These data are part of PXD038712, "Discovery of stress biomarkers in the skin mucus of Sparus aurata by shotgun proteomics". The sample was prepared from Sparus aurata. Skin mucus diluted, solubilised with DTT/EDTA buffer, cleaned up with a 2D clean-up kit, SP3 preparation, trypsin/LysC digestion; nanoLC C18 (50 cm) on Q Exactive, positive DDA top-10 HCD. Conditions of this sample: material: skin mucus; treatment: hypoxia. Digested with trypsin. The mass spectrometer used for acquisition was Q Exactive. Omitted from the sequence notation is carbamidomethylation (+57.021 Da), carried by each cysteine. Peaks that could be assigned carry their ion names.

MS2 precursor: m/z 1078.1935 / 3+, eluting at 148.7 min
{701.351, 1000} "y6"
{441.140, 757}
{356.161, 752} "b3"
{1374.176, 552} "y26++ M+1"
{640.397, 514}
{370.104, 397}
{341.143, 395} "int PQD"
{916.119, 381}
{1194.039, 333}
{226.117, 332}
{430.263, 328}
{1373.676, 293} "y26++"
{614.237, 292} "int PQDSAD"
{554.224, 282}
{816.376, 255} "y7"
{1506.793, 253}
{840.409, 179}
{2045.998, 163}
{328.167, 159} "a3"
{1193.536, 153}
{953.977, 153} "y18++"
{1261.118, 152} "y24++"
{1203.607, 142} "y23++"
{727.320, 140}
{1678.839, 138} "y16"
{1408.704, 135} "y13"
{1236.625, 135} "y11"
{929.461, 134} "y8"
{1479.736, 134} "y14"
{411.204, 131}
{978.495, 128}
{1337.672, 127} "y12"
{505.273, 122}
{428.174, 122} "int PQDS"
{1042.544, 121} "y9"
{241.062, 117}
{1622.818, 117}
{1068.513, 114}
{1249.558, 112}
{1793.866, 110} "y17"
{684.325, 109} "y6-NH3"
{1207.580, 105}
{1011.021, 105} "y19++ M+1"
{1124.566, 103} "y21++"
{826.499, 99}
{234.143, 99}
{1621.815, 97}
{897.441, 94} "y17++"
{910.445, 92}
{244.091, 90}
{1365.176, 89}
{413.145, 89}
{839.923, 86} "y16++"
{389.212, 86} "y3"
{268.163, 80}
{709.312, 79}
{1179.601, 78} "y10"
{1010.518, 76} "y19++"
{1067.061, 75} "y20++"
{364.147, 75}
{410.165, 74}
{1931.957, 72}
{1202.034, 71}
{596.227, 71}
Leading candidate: [Gln->pyro-Glu]-QMLMPQDSADLLLDAQAATGHIIDPTNNQK - 0.99
Mods: cyclisation to pyroglutamate on the N-terminus
Elemental formula: C137H222N38O48S2
Calculated mass: 3231.5540 Da
Share of listed intensity explained: 49%
Backbone bonds with an ion: 20 of 29
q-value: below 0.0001
Taxon: Sparus aurata